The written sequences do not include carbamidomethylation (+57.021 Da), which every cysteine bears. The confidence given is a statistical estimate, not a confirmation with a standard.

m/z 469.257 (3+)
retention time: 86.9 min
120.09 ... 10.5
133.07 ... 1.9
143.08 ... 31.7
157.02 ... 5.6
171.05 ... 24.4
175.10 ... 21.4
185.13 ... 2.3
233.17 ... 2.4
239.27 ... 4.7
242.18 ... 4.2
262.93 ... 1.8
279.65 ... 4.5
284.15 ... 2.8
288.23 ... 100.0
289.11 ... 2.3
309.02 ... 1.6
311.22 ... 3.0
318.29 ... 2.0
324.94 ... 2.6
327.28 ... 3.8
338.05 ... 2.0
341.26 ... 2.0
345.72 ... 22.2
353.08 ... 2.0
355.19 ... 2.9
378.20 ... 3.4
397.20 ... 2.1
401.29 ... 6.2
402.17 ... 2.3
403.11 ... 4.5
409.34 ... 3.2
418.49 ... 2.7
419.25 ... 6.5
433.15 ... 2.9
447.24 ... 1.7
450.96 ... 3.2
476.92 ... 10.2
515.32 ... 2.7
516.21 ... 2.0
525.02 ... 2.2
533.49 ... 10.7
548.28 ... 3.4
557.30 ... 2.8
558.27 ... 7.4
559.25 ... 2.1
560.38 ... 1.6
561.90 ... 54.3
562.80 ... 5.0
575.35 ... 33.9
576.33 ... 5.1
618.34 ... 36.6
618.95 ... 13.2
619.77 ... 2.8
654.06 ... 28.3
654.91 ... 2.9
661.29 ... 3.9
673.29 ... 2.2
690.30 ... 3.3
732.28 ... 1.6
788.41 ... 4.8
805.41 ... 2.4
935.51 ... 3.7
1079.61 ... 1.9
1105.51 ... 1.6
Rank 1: VALGLFDDPFRR (confidence 99%)
Mods: none | Formula: C65H100N18O17 | Theoretical neutral mass: 1404.7514 Da | Share of listed intensity explained: 75% | Cleavages seen: 9 of 11 | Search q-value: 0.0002 | Protein match: beta-glucosidase (N4G62_12810, A0ABU5LT84) | Location: 373-384 | Precursor neutral mass: 1404.749 Da | Stretches of unproven order: P9-R11
Fragment assignments:
120.09 ... 10.5 = F immonium
133.07 ... 1.9 = unassigned
143.08 ... 31.7 = a2
157.02 ... 5.6 = unassigned
171.05 ... 24.4 = b2
175.10 ... 21.4 = y1
185.13 ... 2.3 = unassigned
233.17 ... 2.4 = unassigned
239.27 ... 4.7 = unassigned
242.18 ... 4.2 = unassigned
262.93 ... 1.8 = unassigned
279.65 ... 4.5 = unassigned
284.15 ... 2.8 = b3
288.23 ... 100.0 = y4 2+
289.11 ... 2.3 = unassigned
309.02 ... 1.6 = unassigned
311.22 ... 3.0 = unassigned
318.29 ... 2.0 = unassigned
324.94 ... 2.6 = unassigned
327.28 ... 3.8 = unassigned
338.05 ... 2.0 = unassigned
341.26 ... 2.0 = b4
345.72 ... 22.2 = y5 2+
353.08 ... 2.0 = unassigned
355.19 ... 2.9 = unassigned
378.20 ... 3.4 = unassigned
397.20 ... 2.1 = unassigned
401.29 ... 6.2 = unassigned
402.17 ... 2.3 = unassigned
403.11 ... 4.5 = y6 2+
409.34 ... 3.2 = unassigned
418.49 ... 2.7 = unassigned
419.25 ... 6.5 = unassigned
433.15 ... 2.9 = unassigned
447.24 ... 1.7 = unassigned
450.96 ... 3.2 = unassigned
476.92 ... 10.2 = y7 2+
515.32 ... 2.7 = unassigned
516.21 ... 2.0 = unassigned
525.02 ... 2.2 = unassigned
533.49 ... 10.7 = y8 2+
548.28 ... 3.4 = unassigned
557.30 ... 2.8 = y4-H2O
558.27 ... 7.4 = y4-NH3
559.25 ... 2.1 = y4-NH3 13C
560.38 ... 1.6 = unassigned
561.90 ... 54.3 = y9 2+
562.80 ... 5.0 = unassigned
575.35 ... 33.9 = y4
576.33 ... 5.1 = y4 13C
618.34 ... 36.6 = y10 2+
618.95 ... 13.2 = unassigned
619.77 ... 2.8 = unassigned
654.06 ... 28.3 = y11 2+
654.91 ... 2.9 = unassigned
661.29 ... 3.9 = unassigned
673.29 ... 2.2 = y5-NH3
690.30 ... 3.3 = y5
732.28 ... 1.6 = unassigned
788.41 ... 4.8 = unassigned
805.41 ... 2.4 = y6
935.51 ... 3.7 = unassigned
1079.61 ... 1.9 = unassigned
1105.51 ... 1.6 = unassigned

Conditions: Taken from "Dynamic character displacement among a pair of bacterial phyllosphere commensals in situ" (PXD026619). The study covers Rhizobium sp. Leaf68 and Sphingomonas sp. Leaf257. Digested with trypsin. MS2 spectra: HCD, acquired on Orbitrap Fusion. Expect fragment mass errors of up to 0.5 m/z.